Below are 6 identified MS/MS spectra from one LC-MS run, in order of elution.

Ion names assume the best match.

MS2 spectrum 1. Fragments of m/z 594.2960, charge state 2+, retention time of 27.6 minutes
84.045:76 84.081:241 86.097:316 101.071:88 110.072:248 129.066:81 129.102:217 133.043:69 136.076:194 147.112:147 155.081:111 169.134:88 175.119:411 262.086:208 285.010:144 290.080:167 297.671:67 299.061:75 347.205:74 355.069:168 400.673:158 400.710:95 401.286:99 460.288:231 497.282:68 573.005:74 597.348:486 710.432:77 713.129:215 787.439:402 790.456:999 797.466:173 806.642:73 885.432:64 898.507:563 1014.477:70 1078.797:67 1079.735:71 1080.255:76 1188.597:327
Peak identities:
m/z 175.119: y(1) +R
m/z 347.205: y(3) +AT
m/z 460.288: y(4) +L
m/z 597.348: y(5) +H
m/z 710.432: y(6) +L
m/z 797.466: y(7) +S
m/z 898.507: y(8) +T
m/z 290.080: b(2) +C(+57.02)E
m/z 133.043: a(1)
m/z 262.086: a(2)
m/z 84.045: imm E-H2O
m/z 86.097: imm L/I
m/z 110.072: imm H
Candidates, best first:
1. C(+57.02)ETSLHLATR (99%)
Mass error: +0.8 ppm
Matched intensity: 41%

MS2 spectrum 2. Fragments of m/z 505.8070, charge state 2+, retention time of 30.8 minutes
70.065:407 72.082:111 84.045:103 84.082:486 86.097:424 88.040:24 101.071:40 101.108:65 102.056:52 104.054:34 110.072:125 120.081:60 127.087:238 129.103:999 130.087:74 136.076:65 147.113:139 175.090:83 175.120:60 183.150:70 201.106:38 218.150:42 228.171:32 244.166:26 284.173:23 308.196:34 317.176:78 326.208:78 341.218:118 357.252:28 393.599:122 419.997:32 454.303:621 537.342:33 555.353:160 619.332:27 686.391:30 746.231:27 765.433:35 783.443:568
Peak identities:
m/z 147.113: y(1) +K
m/z 357.252: y(3) +PL
m/z 454.303: y(4) +P
m/z 555.353: y(5) +T
m/z 686.391: y(6) +M
m/z 783.443: y(7) +P
m/z 228.171: b(2) +KV
m/z 129.103: y(1)-H2O
m/z 130.087: y(1)-NH3
m/z 537.342: y(5)-H2O
m/z 765.433: y(7)-H2O
m/z 308.196: b(3)-NH3
m/z 101.108: a(1)
m/z 70.065: imm P
m/z 72.082: imm V
m/z 84.082: imm K-NH3
m/z 86.097: imm L/I
m/z 104.054: imm M
Candidates, best first:
1. KVPMTPPLK (99%)
Mass error: +0.0 ppm
Matched intensity: 74%

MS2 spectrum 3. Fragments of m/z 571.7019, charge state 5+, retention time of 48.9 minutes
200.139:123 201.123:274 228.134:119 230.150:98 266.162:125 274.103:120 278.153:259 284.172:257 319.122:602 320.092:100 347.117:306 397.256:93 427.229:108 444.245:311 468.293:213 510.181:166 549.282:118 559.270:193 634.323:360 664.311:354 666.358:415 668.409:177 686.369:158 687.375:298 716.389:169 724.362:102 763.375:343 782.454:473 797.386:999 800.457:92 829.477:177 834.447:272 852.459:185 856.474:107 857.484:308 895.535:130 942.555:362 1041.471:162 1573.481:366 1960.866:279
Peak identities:
m/z 284.172: y(2) +HK
m/z 397.256: y(3) +L
m/z 468.293: y(4) +A
m/z 668.409: y(6) +SL
m/z 782.454: y(7) +N
m/z 895.535: y(8) +L
m/z 230.150: b(2) +TK
m/z 724.362: b(6)
m/z 852.459: b(7) +K
m/z 266.162: y(2)-H2O
m/z 834.447: b(7)-H2O
m/z 228.134: int(AGV)
m/z 274.103: int(TGD)
m/z 320.092: int(GDM(+15.99))
Candidates, best first:
1. TKEEVHKELFAAGVTGDM(+15.99)LNSLALHK (90%)
Mass error: +1.3 ppm
Matched intensity: 25%

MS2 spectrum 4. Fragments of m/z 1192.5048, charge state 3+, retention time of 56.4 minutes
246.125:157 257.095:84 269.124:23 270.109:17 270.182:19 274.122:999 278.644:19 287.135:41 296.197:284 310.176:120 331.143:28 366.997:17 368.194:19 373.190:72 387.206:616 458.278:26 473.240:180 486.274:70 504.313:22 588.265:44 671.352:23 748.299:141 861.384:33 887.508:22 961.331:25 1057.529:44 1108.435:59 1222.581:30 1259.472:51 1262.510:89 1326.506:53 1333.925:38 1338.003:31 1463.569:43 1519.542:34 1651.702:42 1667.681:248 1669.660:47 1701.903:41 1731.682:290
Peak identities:
m/z 310.176: y(2) +YK
m/z 473.240: y(3) +Y
m/z 588.265: y(4) +D
m/z 748.299: y(5) +C(+57.02)
m/z 861.384: y(6) +I
m/z 1108.435: y(8) +SC(+57.02)
m/z 1326.506: y(10) +AM(+15.99)
m/z 1463.569: y(11) +H
m/z 1731.682: y(14) +PGN
m/z 1651.702: y(28)^2+
m/z 274.122: b(2) +LC(+57.02)
m/z 387.206: b(3) +L
m/z 486.274: b(4) +V
m/z 671.352: b(6) +GQ
m/z 1262.510: y(10)-CH4SO
m/z 1667.681: y(14)-CH4SO
m/z 246.125: a(2)
m/z 458.278: a(4)
m/z 269.124: int(NPG)
m/z 270.182: int(LVG)
m/z 287.135: int(GQT)
m/z 373.190: int(C(+57.02)LV)
Candidates, best first:
1. LC(+57.02)LVGQTIDDNLNNC(+57.02)NPGNHAM(+15.99)SC(+57.02)IC(+57.02)DYYK (90%)
Mass error: -3.3 ppm
Matched intensity: 80%

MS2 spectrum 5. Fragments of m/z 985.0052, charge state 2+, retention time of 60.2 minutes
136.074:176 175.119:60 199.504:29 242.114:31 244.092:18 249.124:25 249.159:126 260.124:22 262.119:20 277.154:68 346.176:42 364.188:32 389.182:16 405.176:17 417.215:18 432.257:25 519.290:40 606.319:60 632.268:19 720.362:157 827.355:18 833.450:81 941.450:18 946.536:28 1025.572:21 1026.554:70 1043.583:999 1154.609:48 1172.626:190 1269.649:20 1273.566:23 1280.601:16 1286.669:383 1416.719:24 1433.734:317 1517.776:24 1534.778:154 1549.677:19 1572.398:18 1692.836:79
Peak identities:
m/z 175.119: y(1) +R
m/z 432.257: y(4) +GSL
m/z 519.290: y(5) +S
m/z 606.319: y(6) +S
m/z 720.362: y(7) +N
m/z 833.450: y(8) +L
m/z 946.536: y(9) +L
m/z 1043.583: y(10) +P
m/z 1172.626: y(11) +E
m/z 1286.669: y(12) +N
m/z 1433.734: y(13) +F
m/z 1534.778: y(14) +T
m/z 1692.836: y(16) +SA
m/z 277.154: b(2) +YL
m/z 364.188: b(3) +S
m/z 1025.572: y(10)-H2O
m/z 1026.554: y(10)-NH3
m/z 1154.609: y(11)-H2O
m/z 1269.649: y(12)-NH3
m/z 1416.719: y(13)-NH3
m/z 1517.776: y(14)-NH3
m/z 346.176: b(3)-H2O
m/z 417.215: b(4)-H2O
m/z 249.159: a(2)
m/z 242.114: int(SAT-H2O)
m/z 244.092: int(NE)
m/z 249.124: int(TF)
m/z 260.124: int(SAT)
m/z 262.119: int(FN)
m/z 136.074: imm Y
Candidates, best first:
1. YLSATFNEPLLNSSGSLR (99%)
Mass error: +0.3 ppm
Matched intensity: 95%

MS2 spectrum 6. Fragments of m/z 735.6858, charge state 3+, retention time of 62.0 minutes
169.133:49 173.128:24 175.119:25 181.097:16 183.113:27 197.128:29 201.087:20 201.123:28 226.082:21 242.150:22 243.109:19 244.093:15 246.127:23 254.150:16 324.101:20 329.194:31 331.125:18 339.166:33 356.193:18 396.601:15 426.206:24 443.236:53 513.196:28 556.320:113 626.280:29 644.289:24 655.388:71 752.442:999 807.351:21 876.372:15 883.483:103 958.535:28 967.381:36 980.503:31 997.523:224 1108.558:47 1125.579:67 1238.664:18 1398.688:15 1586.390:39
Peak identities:
m/z 175.119: y(1) +R
m/z 329.194: y(3) +GP
m/z 443.236: y(4) +N
m/z 556.320: y(5) +L
m/z 655.388: y(6) +V
m/z 752.442: y(7) +P
m/z 883.483: y(8) +M
m/z 997.523: y(9) +N
m/z 1125.579: y(10) +Q
m/z 1238.664: y(11) +L
m/z 1398.688: y(12) +C(+57.02)
m/z 201.123: b(2) +LS
m/z 644.289: b(7)
m/z 807.351: b(8) +Y
m/z 967.381: b(9) +C(+57.02)
m/z 980.503: y(9)-NH3
m/z 1108.558: y(10)-NH3
m/z 183.113: b(2)-H2O
m/z 254.150: b(3)-H2O
m/z 626.280: b(7)-H2O
m/z 173.128: a(2)
m/z 169.133: int(PV-CO)
m/z 197.128: int(PV)
m/z 201.087: int(AE)
m/z 242.150: int(LQ)
m/z 243.109: int(QN)
m/z 244.093: int(AGD)
m/z 324.101: int(YC(+57.02))
m/z 331.125: int(SAGD)
m/z 356.193: int(LQN)
Candidates, best first:
1. LSAGDAEYC(+57.02)LQNMPVLNGPR (99%)
Mass error: +0.1 ppm
Matched intensity: 90%

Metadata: The sample was taken from Schistosoma mansoni. Recorded for this sample: material: esophageal fragment; time: adult, 45 days after mouse infection. Cleaved with trypsin.